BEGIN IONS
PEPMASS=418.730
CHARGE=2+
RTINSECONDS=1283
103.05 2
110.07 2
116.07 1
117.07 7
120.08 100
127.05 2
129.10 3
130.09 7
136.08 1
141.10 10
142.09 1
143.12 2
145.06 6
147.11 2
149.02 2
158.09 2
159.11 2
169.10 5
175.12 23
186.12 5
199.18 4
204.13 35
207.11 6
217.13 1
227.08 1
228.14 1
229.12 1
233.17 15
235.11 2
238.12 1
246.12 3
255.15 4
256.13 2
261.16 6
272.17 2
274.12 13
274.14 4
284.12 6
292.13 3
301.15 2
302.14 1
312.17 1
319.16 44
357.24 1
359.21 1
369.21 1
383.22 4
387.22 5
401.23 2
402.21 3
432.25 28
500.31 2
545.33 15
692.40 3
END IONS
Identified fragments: 147.11 -> y1; 319.16 -> y2; 432.25 -> y3; 545.33 -> y4; 692.40 -> y5; 145.06 -> b2; 292.13 -> b3; 129.10 -> y1-H2O; 130.09 -> y1-NH3; 301.15 -> y2-H2O; 302.14 -> y2-NH3; 127.05 -> b2-H2O; 274.12 -> b3-H2O; 117.07 -> a2; 207.11 -> int SF-CO; 233.17 -> int FL-CO; 235.11 -> int SF; 261.16 -> int FL; 120.08 -> imm. F
Peptide matches:
#1 GSFLID[Carbamidomethyl]K	likely
#2 GSFLIDK[Carbamidomethyl]	unlikely
Neutral mass: 835.445 Da

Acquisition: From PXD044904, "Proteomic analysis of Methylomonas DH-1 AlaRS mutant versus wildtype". The sample derives from Methylomonas sp. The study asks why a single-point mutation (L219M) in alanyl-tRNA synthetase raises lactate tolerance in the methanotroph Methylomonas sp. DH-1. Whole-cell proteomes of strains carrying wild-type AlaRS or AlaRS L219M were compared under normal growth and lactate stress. Conditions of this sample: strain: DH-1; material: cells; medium: nitrate mineral salts medium with 20% methane. Cleavage enzyme: trypsin. Spectra were recorded on Q Exactive Plus using HCD fragmentation.